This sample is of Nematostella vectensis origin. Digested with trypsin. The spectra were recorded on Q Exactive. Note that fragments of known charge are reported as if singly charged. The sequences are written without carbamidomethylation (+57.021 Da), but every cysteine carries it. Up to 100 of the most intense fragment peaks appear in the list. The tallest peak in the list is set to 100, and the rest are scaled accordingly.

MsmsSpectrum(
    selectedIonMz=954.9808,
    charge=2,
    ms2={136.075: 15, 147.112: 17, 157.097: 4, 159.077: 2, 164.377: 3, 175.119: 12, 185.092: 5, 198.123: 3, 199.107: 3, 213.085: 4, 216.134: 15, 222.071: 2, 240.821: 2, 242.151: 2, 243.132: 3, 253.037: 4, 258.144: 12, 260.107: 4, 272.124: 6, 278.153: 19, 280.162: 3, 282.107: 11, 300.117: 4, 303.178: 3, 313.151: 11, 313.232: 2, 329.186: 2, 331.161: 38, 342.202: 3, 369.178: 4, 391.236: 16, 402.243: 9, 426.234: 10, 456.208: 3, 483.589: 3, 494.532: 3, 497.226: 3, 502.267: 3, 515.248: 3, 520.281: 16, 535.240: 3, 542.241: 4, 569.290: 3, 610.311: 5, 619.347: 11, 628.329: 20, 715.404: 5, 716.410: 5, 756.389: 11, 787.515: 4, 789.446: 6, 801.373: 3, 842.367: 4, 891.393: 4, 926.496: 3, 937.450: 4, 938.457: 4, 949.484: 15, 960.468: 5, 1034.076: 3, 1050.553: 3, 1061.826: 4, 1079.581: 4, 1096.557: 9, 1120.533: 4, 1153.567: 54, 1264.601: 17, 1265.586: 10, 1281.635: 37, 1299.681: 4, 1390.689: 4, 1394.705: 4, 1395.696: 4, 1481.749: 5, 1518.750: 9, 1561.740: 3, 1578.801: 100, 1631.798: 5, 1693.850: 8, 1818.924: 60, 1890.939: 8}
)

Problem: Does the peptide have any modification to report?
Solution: No, none.

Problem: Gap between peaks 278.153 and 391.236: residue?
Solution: A gap of 113.083 fits leucine or isoleucine (L/I), residue mass 113.084.

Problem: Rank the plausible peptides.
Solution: SKDPSIQGFCGIVEIMK - 0.99

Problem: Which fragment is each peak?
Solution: 147.112 y1 | 157.097 internal PS-CO | 185.092 internal PS | 198.123 b2-H2O | 199.107 b2-NH3 | 213.085 internal DP | 216.134 b2 | 242.151 internal IQ | 243.132 internal EI | 278.153 y2 | 282.107 internal DPS-H2O | 300.117 internal DPS | 313.151 b3-H2O | 331.161 b3 | 342.202 internal IVE | 391.236 y3 | 426.234 internal PSIQ | 497.226 b5-H2O | 502.267 y4-H2O | 515.248 b5 | 520.281 y4 | 610.311 b6-H2O | 619.347 y5 | 628.329 b6 | 715.404 y6-NH3 | 756.389 b7 | 789.446 y7 | 949.484 y8 | 960.468 b9 | 1096.557 y9 | 1153.567 y10 | 1264.601 y11-NH3 | 1281.635 y11 | 1394.705 y12 | 1481.749 y13 | 1578.801 y14 | 1631.798 b15 | 1693.850 y15

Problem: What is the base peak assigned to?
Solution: For m/z 1578.801, the assignment is y14: the last 14 residues (PSIQGFCGIVEIMK), charge 1+.

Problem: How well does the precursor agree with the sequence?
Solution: The computed m/z is 954.9815; the error is therefore -0.8 ppm.

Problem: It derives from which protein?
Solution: Vitellogenin (NEMVEDRAFT_v1g205229, A7S177), residues 1025 to 1041.